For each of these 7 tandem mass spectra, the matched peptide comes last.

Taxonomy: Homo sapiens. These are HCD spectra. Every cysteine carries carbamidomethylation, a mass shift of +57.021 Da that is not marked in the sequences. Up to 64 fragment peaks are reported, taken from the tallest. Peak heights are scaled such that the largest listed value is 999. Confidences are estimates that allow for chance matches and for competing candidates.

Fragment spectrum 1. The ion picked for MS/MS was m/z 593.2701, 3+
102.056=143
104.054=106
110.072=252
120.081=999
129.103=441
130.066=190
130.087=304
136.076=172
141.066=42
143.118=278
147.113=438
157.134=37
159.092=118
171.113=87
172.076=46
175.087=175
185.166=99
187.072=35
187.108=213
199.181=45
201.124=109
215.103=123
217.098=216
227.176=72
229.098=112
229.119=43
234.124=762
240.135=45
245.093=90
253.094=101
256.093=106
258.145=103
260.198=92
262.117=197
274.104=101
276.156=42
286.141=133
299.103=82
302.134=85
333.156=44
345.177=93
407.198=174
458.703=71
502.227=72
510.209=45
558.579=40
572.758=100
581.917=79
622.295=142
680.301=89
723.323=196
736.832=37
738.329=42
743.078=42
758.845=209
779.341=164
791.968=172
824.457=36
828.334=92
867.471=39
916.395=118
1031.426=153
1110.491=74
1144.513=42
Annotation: 147.113 [y1+ +K]; 276.156 [y2+ +E]; 407.198 [y3+ +M]; 779.341 [y6+ +WAD]; 916.395 [y7+ +H]; 458.703 [y7++]; 1031.426 [y8+ +D]; 1144.513 [y9+ +L]; 572.758 [y9++]; 622.295 [y10++ +V]; 723.323 [y12++ +SD]; 758.845 [y13++ +A]; 262.117 [b2+ +NF]; 333.156 [b3+ +A]; 129.103 [y1-H2O+]; 130.087 [y1-NH3+]; 258.145 [y2-H2O+]; 130.066 [y2-NH3++]; 245.093 [b2-NH3+]; 234.124 [a2+]; 187.072 [AD internal]; 187.108 [DV-CO internal]; 201.124 [LD-CO internal]; 215.103 [DV internal]; 229.119 [LD internal]; 253.094 [DH internal]; 256.093 [ASD-H2O internal]; 274.104 [ASD internal]; 302.134 [SDV internal]; 510.209 [DHWA internal]; 102.056 [immonium E]; 104.054 [immonium M]; 110.072 [immonium H]; 120.081 [immonium F]; 159.092 [immonium W]
Possible peptides:
1. NFASDVLDHWADMEK	99%
Molecular formula: C78H112N20O26S
Mass error: +6.0 ppm
Neutral mass: 1776.788 Da

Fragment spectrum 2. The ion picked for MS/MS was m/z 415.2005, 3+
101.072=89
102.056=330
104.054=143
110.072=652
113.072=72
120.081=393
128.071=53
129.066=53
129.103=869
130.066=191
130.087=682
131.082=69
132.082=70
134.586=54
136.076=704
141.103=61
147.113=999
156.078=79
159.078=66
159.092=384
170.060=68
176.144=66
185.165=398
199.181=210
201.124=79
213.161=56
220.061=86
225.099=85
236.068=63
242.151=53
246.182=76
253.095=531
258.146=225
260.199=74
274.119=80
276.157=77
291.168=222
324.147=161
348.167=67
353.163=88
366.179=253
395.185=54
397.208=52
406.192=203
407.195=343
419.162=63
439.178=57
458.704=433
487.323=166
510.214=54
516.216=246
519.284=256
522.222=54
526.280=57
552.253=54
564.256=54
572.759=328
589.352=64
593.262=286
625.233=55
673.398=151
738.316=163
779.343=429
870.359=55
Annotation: 147.113 [y1+ +K]; 276.157 [y2+ +E]; 407.195 [y3+ +M]; 522.222 [y4+ +D]; 593.262 [y5+ +A]; 779.343 [y6+ +W]; 458.704 [y7++ +H]; 516.216 [y8++ +D]; 572.759 [y9++ +L]; 213.161 [b2+ +VL]; 129.103 [y1-H2O+]; 130.087 [y1-NH3+]; 258.146 [y2-H2O+]; 185.165 [a2+]; 225.099 [DH-CO internal]; 253.095 [DH internal]; 324.147 [HW internal]; 366.179 [LDH internal]; 395.185 [HWA internal]; 510.214 [DHWA internal]; 102.056 [immonium E]; 104.054 [immonium M]; 110.072 [immonium H]; 159.092 [immonium W]
Possible peptides:
1. VLDHWADMEK	99%
Molecular formula: C55H82N14O17S
Mass error: +7.5 ppm
Neutral mass: 1242.580 Da

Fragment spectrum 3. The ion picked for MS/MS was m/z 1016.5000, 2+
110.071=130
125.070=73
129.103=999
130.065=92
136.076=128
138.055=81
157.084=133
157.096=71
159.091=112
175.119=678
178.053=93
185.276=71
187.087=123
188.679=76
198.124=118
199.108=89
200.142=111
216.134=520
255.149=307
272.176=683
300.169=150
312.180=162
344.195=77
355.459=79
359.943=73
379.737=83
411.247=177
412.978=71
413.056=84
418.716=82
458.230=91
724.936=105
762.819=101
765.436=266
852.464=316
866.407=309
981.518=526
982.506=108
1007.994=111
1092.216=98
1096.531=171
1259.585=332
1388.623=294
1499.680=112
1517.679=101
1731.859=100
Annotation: 175.119 [y1+ +R]; 312.180 [y2+ +H]; 411.247 [y3+ +V]; 765.436 [y7+]; 852.464 [y8+ +S]; 981.518 [y9+ +E]; 1096.531 [y10+ +D]; 1259.585 [y11+ +Y]; 1388.623 [y12+ +E]; 1731.859 [y15+ +SKQ]; 866.407 [y15++]; 300.169 [b2+ +WI]; 1499.680 [y13-NH3+]; 272.176 [a2+]; 198.124 [SK-H2O internal]; 216.134 [SK internal]; 110.071 [immonium H]; 136.076 [immonium Y]; 159.091 [immonium W]
Possible peptides:
1. WISKQEYDESGPSIVHR selected as M+1	90%
Molecular formula: C90H135N25O29
Neutral mass: 2030.985 Da (M+1 peak)

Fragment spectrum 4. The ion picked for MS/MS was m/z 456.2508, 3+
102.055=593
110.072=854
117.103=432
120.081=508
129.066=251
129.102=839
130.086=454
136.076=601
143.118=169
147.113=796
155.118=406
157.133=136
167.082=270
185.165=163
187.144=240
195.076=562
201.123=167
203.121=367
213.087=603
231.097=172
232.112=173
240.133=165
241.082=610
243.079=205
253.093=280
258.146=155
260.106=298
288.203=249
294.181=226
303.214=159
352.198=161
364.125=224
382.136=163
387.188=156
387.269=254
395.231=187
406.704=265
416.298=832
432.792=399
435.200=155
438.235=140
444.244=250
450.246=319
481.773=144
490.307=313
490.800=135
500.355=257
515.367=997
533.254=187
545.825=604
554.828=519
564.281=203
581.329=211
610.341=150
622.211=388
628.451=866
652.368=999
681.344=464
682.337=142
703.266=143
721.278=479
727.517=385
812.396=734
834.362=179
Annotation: 147.113 [y1+ +K]; 303.214 [y2+ +R]; 416.298 [y3+ +L]; 515.367 [y4+ +V]; 628.451 [y5+ +L]; 727.517 [y6+ +V]; 432.792 [y7++ +H]; 490.307 [y8++ +D]; 554.828 [y9++ +E]; 129.102 [y1-H2O+]; 130.086 [y1-NH3+]; 545.825 [y9-H2O++]; 610.341 [y10-H2O++]; 241.082 [b2-H2O+]; 622.211 [b5-H2O+]; 721.278 [b6-H2O+]; 834.362 [b7-H2O+]; 102.055 [a1+]; 231.097 [a2+]; 450.246 [p-H2O+++]; 253.093 [DH internal]; 364.125 [EDH-H2O internal]; 382.136 [EDH internal]; 110.072 [immonium H]
Possible peptides:
1. EEEDHVLVLRK	99%
Molecular formula: C59H99N17O20
Mass error: +3.9 ppm
Neutral mass: 1365.731 Da

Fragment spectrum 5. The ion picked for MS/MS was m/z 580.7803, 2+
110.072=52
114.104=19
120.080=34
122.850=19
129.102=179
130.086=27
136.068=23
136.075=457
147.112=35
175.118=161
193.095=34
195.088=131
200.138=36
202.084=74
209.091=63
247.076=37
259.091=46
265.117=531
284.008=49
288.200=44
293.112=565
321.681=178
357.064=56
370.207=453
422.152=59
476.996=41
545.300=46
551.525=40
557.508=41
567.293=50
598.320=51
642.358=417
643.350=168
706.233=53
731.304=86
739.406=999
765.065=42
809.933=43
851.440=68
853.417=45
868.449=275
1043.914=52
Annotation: 175.118 [y1+ +R]; 288.200 [y2+ +L]; 545.300 [y4+ +EQ]; 642.358 [y5+ +P]; 321.681 [y5++]; 739.406 [y6+ +P]; 370.207 [y6++]; 868.449 [y7+ +E]; 293.112 [b2+ +YE]; 422.152 [b3+ +E]; 265.117 [a2+]; 259.091 [EE internal]; 136.075 [immonium Y]
Possible peptides:
1. YEEPPEQLR	99%
Molecular formula: C51H77N13O18
Mass error: -4.2 ppm
Neutral mass: 1159.546 Da

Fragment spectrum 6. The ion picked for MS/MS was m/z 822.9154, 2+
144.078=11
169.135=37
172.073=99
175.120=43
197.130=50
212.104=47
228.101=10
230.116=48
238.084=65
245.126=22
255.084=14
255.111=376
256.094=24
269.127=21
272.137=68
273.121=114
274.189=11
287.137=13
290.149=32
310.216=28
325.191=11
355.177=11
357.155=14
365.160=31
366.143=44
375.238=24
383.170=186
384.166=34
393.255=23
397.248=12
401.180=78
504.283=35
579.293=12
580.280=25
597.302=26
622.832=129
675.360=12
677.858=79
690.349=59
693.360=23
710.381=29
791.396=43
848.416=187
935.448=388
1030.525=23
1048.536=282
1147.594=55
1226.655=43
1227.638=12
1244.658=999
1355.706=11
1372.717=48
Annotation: 175.120 [y1+ +R]; 274.189 [y2+ +V]; 375.238 [y3+ +T]; 504.283 [y4+ +E]; 690.349 [y6+ +GE]; 791.396 [y7+ +T]; 848.416 [y8+ +G]; 935.448 [y9+ +S]; 1048.536 [y10+ +L]; 1147.594 [y11+ +V]; 1244.658 [y12+ +P]; 622.832 [y12++]; 1372.717 [y13+ +Q]; 172.073 [b2+ +NG]; 273.121 [b3+ +T]; 401.180 [b4+ +Q]; 597.302 [b6+ +PV]; 710.381 [b7+ +L]; 1030.525 [y10-H2O+]; 1226.655 [y12-H2O+]; 1227.638 [y12-NH3+]; 677.858 [y13-H2O++]; 255.111 [b3-H2O+]; 256.094 [b3-NH3+]; 383.170 [b4-H2O+]; 579.293 [b6-H2O+]; 580.280 [b6-NH3+]; 693.360 [b7-NH3+]; 144.078 [a2+]; 245.126 [a3+]; 169.135 [PV-CO internal]; 197.130 [PV internal]; 212.104 [TQ-H2O internal]; 230.116 [TQ internal]; 269.127 [GTQ-H2O internal]; 287.137 [GTQ internal]; 310.216 [PVL internal]; 325.191 [QPV internal]; 397.248 [PVLS internal]
Possible peptides:
1. NGTQPVLSGTGEETVR	99%
Molecular formula: C67H113N21O27
Mass error: +2.9 ppm
Neutral mass: 1643.816 Da

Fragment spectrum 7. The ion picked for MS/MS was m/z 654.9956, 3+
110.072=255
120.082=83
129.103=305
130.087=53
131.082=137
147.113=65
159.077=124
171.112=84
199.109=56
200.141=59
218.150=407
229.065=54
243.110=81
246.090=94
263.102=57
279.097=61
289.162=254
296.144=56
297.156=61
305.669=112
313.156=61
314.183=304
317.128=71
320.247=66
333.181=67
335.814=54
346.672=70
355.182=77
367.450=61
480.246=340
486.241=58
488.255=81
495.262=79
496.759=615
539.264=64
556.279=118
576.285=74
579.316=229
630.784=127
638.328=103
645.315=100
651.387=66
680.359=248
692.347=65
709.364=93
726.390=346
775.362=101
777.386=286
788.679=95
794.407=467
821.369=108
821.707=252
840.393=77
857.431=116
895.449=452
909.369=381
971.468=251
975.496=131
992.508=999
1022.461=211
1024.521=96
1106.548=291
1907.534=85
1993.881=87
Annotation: 147.113 [y1+ +K]; 218.150 [y2+ +A]; 333.181 [y3+ +D]; 480.246 [y4+ +F]; 579.316 [y5+ +V]; 680.359 [y6+ +T]; 794.407 [y7+ +N]; 895.449 [y8+ +T]; 992.508 [y9+ +P]; 496.759 [y9++]; 1106.548 [y10+ +N]; 314.183 [b3+ +[Carbamyl]-AAK]; 556.279 [b5+ +NQ]; 726.390 [b7+ +VA]; 857.431 [b8+ +M]; 971.468 [b9+ +N]; 486.241 [b9++]; 129.103 [y1-H2O+]; 130.087 [y1-NH3+]; 200.141 [y2-H2O+]; 777.386 [y7-NH3+]; 297.156 [b3-NH3+]; 539.264 [b5-NH3+]; 638.328 [b6-NH3+]; 709.364 [b7-NH3+]; 355.182 [b7-NH3++]; 576.285 [b11-H2O++]; 171.112 [VA internal]; 199.109 [PT internal]; 243.110 [NQ internal]; 246.090 [MN internal]; 263.102 [FD internal]; 317.128 [AMN internal]; 120.082 [immonium F]
Possible peptides:
1. [Carbamyl]-AAKNQVAMNPTNTVFDAK	98%
Molecular formula: C83H135N25O28S
Mass error: +1.0 ppm
Neutral mass: 1961.965 Da